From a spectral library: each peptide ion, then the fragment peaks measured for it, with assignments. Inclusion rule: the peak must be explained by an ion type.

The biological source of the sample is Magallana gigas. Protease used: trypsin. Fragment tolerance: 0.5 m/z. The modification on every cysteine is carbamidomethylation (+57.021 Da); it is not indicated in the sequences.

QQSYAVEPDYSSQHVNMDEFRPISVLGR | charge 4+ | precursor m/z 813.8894
```text
490.2 = 16 <b4-NH3>
522.9 = 24 <y9^2+>
561.2 = 28 <b5-NH3>
562.2 = 6 <b5-NH3 isotope>
587.5 = 31 <y10^2+>
659.3 = 7 <b6-H2O>
660.3 = 19 <b6-NH3>
661.4 = 7 <b6-NH3 isotope>
741.5 = 6 <y7>
746.0 = 62 <y19^3+>
788.4 = 15 <b7-H2O>
802.0 = 20 <b14-H2O^2+>
859.6 = 67 <y22^3+>
885.7 = 28 <y15^2+>
892.8 = 100 <y23^3+>
916.4 = 90 <y24^3+>
949.8 = 7 <y16^2+>
993.3 = 12 <y17^2+>
999.7 = 53 <y26^3+>
1000.4 = 23 <b9-H2O>
1036.9 = 10 <y18^2+>
1118.3 = 5 <y19^2+>
1224.2 = 14 <y21^2+>
```
Est. probability: 99%